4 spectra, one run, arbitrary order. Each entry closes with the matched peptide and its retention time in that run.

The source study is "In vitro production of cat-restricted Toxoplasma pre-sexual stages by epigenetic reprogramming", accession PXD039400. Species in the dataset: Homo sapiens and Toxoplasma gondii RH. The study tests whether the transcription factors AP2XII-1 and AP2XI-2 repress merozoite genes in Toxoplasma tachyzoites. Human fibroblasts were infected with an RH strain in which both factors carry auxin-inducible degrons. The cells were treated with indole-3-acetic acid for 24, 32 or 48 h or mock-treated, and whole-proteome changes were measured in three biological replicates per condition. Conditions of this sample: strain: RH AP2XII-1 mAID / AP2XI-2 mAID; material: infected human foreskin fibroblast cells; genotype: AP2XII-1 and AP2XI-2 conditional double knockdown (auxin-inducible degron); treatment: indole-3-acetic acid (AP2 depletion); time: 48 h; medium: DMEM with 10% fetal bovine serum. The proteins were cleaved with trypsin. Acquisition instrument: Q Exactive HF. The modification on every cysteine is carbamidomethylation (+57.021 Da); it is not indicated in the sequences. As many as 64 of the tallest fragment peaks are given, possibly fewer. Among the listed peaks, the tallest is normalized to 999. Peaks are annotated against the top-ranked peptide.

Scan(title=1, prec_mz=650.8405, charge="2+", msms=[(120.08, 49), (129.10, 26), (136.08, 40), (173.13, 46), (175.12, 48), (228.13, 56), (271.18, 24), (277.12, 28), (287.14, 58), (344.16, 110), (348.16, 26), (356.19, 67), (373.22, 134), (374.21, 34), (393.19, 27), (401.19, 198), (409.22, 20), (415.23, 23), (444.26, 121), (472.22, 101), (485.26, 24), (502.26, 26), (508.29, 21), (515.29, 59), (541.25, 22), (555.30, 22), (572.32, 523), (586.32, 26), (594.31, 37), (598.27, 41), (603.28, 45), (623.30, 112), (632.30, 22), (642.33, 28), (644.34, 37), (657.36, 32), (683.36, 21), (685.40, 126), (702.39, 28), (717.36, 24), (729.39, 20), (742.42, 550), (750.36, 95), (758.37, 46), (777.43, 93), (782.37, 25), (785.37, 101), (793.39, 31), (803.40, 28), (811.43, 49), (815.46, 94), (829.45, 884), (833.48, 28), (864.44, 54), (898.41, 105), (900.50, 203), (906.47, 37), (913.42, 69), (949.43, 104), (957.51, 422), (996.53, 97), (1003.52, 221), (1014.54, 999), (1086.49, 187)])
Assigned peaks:
175.12  y1
228.13  LGG internal
287.14  b2
344.16  b3
356.19  y3-17
373.22  y3
401.19  b4
415.23  y9^2
444.26  y4
472.22  b5
515.29  y5
541.25  b6-18
572.32  y6
598.27  b7-18
685.40  y7
742.42  y8
829.45  y9
900.50  y10
957.51  y11
996.53  y12-18
1014.54  y12
Possible sequences:
* [Acetyl]-MLGGASGLGAAPTR [0.99]
Retention time: 104.4 min

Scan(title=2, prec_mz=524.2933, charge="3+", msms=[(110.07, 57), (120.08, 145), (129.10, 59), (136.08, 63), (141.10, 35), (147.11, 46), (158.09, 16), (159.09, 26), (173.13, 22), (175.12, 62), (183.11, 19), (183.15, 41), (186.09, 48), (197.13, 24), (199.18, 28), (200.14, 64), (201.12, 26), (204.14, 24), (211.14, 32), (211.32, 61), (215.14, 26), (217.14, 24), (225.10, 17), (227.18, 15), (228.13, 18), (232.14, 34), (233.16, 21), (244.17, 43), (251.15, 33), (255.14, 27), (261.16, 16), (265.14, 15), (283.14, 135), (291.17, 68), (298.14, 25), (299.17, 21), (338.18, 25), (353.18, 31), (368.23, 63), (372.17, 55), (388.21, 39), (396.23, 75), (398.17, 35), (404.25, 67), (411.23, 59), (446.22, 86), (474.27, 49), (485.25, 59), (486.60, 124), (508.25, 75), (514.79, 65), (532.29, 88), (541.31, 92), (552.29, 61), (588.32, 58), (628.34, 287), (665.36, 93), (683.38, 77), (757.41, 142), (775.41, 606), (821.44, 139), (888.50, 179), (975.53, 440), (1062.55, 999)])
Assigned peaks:
110.07  imm(H)
120.08  imm(F)
129.10  y1-18
147.11  y1
158.09  AN-28 internal
173.13  IS-28 internal
183.11  IS-18 internal
183.15  a2
186.09  AN internal
200.14  NI-28 internal
201.12  IS internal
204.14  y2
211.14  b2
225.10  SH internal
228.13  NI internal
251.15  HL internal
283.14  PAN internal
291.17  y3
299.17  ANI internal
338.18  SHL internal
368.23  a4
372.17  FSH internal
388.21  y7^2
396.23  b4
404.25  y4
485.25  LFSH internal
486.60  y14^3
541.31  y5
588.32  y11^2
628.34  y6
665.36  b7-18
683.38  b7
775.41  y7
888.50  y8
975.53  y9
1062.55  y10
Possible sequences:
* LPANISSLFSHLSGK [0.99]
Retention time: 225.2 min

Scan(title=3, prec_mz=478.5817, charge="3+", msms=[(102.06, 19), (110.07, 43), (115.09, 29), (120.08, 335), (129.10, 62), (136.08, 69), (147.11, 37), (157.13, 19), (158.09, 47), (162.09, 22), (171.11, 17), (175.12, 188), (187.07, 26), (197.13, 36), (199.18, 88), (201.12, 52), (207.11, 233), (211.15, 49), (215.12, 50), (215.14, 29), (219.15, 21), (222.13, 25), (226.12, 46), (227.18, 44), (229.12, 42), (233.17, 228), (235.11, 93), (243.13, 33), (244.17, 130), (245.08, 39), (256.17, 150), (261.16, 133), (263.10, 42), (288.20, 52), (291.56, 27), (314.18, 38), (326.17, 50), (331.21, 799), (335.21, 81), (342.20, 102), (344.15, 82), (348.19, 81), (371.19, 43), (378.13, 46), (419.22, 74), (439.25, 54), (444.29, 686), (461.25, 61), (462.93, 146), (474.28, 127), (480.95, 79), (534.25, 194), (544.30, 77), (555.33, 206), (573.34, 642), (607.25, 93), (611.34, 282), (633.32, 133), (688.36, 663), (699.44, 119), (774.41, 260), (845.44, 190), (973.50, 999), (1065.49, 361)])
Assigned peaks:
102.06  imm(E)
115.09  a2
120.08  imm(F)
158.09  y1-17
175.12  y1
199.18  LL-28 internal
201.12  LD-28 internal
215.12  y2-17
215.14  EI-28 internal
227.18  LL internal
229.12  LD internal
235.11  DF-28 internal
243.13  EI internal
245.08  DE internal
256.17  b3
263.10  DF internal
314.18  y3-17
331.21  y3
342.20  LLD internal
344.15  LDD internal
378.13  DDF internal
444.29  y4
555.33  y5-18
573.34  y5
688.36  y6
1065.49  y9
Possible sequences:
* AALLDDFDEIVGR [0.99]
Retention time: 231.4 min

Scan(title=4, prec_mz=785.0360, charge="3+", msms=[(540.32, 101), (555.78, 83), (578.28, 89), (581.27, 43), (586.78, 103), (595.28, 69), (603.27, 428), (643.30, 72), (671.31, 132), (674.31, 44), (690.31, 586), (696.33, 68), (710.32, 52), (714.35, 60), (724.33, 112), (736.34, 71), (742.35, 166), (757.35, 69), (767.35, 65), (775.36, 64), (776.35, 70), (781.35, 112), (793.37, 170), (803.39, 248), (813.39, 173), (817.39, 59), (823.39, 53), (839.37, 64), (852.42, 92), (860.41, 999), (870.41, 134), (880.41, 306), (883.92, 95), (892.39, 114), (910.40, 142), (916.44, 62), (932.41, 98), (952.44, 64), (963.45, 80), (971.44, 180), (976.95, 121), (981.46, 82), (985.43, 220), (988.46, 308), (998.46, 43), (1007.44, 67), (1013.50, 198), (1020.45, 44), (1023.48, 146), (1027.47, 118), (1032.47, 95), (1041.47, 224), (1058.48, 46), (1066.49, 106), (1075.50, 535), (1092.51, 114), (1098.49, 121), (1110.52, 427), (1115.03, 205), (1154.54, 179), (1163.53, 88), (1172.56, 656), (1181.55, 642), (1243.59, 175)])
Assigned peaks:
578.28  y11-17^2
586.78  y11^2
603.27  y5
674.31  b13-18^2
690.31  y6
696.33  a7
724.33  b7
767.35  b15-17^2
803.39  y7
823.39  b16-18^2
852.42  b8
860.41  y8
883.92  y16^2
963.45  b9-18
971.44  y9-17
976.95  y18^2
981.46  b9
988.46  y9
1023.48  b20-18^2
1032.47  b20^2
1041.47  y19^2
1058.48  y10-17
1075.50  y10
1092.51  b10-18
1110.52  b10
1154.54  y11-18
1163.53  b11-18
1172.56  y11
1181.55  b11
1243.59  y12
Possible sequences:
* SAIEGEHKEEAPSQGLSPESDR [0.99]
Retention time: 48.2 min